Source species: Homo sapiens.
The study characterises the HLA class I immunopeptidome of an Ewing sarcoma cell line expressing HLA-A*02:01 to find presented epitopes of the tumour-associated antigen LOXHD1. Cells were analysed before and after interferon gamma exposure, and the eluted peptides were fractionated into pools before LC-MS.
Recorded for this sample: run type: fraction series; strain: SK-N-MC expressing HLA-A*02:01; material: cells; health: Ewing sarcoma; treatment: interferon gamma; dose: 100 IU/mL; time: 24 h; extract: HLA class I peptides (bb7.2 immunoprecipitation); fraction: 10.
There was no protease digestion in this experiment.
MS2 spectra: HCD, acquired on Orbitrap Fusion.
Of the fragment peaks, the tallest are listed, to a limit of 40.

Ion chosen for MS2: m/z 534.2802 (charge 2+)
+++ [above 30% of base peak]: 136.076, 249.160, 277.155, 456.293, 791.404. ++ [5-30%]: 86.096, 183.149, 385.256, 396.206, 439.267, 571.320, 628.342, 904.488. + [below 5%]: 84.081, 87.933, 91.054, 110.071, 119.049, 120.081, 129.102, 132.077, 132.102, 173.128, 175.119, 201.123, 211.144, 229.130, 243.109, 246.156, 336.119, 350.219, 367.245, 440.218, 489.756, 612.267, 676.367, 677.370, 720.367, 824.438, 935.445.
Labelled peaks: 86.096 [imm. L/I], 136.076 [imm. Y], 183.149 [internal PL-CO], 211.144 [internal PL], 229.130 [y2-NH3], 246.156 [y2], 249.160 [a2], 277.155 [b2], 336.119 [internal YGD], 367.245 [internal PLR], 396.206 [y7^2+], 439.267 [y4-NH3], 440.218 [b3], 456.293 [y4], 489.756 [b8^2+], 571.320 [y5], 612.267 [b5], 628.342 [y6], 791.404 [y7], 904.488 [y8]
Proposed sequence: YLYGDPLRA
Conf.: 0.99
Modified residues: none
Molecular formula: C50H74N12O14
Theoretical neutral mass: 1066.5447 Da
Explained intensity: 87%
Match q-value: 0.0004
From protein: GATOR1 complex protein DEPDC5 (DEPDC5, O75140)
Location: 1429-1437
Order taken from the database: P6-L7